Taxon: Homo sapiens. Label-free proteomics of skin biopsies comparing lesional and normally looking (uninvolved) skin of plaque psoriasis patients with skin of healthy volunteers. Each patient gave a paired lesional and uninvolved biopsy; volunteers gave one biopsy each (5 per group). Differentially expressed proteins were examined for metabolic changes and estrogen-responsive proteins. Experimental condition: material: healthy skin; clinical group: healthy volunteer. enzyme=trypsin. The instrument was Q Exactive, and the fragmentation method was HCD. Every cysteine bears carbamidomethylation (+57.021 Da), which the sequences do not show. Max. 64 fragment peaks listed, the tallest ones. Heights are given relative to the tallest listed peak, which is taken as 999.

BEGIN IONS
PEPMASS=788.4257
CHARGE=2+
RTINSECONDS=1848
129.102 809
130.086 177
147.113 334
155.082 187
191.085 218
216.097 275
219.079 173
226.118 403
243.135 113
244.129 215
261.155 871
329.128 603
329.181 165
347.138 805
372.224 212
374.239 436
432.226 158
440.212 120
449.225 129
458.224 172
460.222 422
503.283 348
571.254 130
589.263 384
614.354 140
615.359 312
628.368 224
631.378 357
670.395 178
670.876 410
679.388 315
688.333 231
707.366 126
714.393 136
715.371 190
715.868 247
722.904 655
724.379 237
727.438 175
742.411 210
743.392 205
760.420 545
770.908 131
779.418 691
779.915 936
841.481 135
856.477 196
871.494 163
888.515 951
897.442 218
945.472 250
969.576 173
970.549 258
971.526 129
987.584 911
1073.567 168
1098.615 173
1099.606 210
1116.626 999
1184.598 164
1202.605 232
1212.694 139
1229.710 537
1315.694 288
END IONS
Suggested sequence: MSQLEVKEKELNK
Estimated probability: 99%
Next best: none
Chemical formula: C67H118N18O23S
Share of listed intensity explained: 86%
Cleavages seen: 12 of 12
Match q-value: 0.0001
Protein: Desmoplakin (DSP, P15924)
Residues: 316-328
Precursor neutral mass: 1574.837 Da
Order taken from the database: none
Labelled peaks: {"129.102": "y1-18", "130.086": "y1-17", "147.113": "y1", "191.085": "a2", "216.097": "internal SQ", "219.079": "b2", "243.135": "internal LE", "244.129": "y2-17", "261.155": "y2", "329.128": "b3-18", "329.181": "internal SQL", "347.138": "b3", "374.239": "y3", "432.226": "a4", "458.224": "internal SQLE", "460.222": "b4", "503.283": "y4", "571.254": "b5-18", "589.263": "b5", "614.354": "y5-17", "615.359": "y10(2+)", "631.378": "y5", "670.876": "y11-17(2+)", "679.388": "y11(2+)", "688.333": "b6", "714.393": "y12-17(2+)", "715.371": "b12(2+)", "715.868": "b12(2+) M+1", "722.904": "y12(2+)", "742.411": "y6-18", "743.392": "y6-17", "760.420": "y6", "779.418": "prec-18(2+)", "779.915": "prec-17(2+)", "871.494": "y7-17", "888.515": "y7", "945.472": "b8", "969.576": "y8-18", "970.549": "y8-17", "987.584": "y8", "1073.567": "b9", "1098.615": "y9-18", "1099.606": "y9-17", "1116.626": "y9", "1184.598": "b10-18", "1202.605": "b10", "1229.710": "y10", "1315.694": "b11"}